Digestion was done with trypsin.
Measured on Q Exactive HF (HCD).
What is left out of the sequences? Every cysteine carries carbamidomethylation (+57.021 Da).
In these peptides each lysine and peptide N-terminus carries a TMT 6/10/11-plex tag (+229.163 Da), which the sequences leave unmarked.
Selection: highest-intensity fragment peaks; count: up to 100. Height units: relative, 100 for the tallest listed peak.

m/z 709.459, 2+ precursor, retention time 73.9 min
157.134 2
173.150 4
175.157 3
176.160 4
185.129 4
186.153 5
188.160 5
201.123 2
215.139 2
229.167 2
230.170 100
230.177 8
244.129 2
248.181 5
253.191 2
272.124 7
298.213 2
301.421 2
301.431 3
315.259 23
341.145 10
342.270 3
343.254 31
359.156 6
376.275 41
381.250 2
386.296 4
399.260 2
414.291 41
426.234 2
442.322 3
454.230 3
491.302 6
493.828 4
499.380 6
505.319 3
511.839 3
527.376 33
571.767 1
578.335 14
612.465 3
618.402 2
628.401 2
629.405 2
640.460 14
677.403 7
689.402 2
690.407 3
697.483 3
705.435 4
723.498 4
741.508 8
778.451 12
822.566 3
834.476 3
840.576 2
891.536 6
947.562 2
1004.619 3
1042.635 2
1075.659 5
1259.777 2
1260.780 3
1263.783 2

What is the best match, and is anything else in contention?
IALITVSDK - 99%

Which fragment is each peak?
157.134,internal AL-CO
185.129,internal AL
201.123,internal TV
215.139,internal IT
230.170,cleaved tag
298.213,internal ALI
315.259,a1
343.254,b1
376.275,y1
386.296,a2
399.260,internal ALIT
414.291,b2
491.302,y2
499.380,a3
527.376,b3
578.335,y3
612.465,a4
640.460,b4
677.403,y4
723.498,b5-H2O
741.508,b5
778.451,y5
822.566,b6-H2O
840.576,b6
891.536,y6
1004.619,y7
1042.635,b8
1075.659,y8

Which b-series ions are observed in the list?
b1, b2, b3, b4, b5, b6 and b8.

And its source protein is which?
Protocadherin 9 (Pcdh9, F8VPK8), residues 383 to 391.